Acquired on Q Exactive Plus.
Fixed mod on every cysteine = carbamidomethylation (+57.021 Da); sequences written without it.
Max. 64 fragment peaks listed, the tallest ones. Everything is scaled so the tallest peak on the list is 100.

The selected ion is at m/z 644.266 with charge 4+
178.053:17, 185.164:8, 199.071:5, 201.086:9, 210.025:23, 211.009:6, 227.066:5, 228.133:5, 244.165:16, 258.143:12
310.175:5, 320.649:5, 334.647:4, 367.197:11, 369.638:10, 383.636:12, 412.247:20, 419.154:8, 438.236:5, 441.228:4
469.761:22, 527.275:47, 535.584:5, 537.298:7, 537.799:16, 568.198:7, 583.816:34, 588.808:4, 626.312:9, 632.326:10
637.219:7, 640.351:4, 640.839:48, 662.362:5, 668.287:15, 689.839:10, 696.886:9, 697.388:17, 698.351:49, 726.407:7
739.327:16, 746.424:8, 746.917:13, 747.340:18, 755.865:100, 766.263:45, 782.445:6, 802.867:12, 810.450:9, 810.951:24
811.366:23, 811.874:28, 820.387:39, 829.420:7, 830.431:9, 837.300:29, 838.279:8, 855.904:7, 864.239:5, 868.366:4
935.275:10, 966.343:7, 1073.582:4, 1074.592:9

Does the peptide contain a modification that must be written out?
The answer is yes: phosphorylation on T3 and phosphorylation on S5.

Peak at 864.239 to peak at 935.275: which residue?
gap=71.036; residue=alanine (A); residue mass=71.037

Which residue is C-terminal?
Arginine, i.e. R.

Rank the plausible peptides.
KET[Phospho]ES[Phospho]EAEDDNLDDLERHLR
Posterior probability: 99%

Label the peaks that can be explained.
755.865 -> y12^2; 698.351 -> y11^2; 640.839 -> y10^2; 527.275 -> y8^2; 766.263 -> b6-H3PO4; 820.387 -> y13^2; 583.816 -> y9^2; 837.300 -> b7-H3PO4; 811.874 -> y13-NH3^2; 469.761 -> y7^2; 412.247 -> y6^2; 258.143 -> b2; 383.636 -> b6-H3PO4^2; 632.326 -> y10-NH3^2; 935.275 -> b7; 689.839 -> y11-NH3^2; 201.086 -> int EA; 419.154 -> b7-H3PO4^2; 637.219 -> b5-H3PO4; 855.904 -> y14^2; 568.198 -> b4; 966.343 -> b8-H3PO4; 864.239 -> b6; 228.133 -> int NL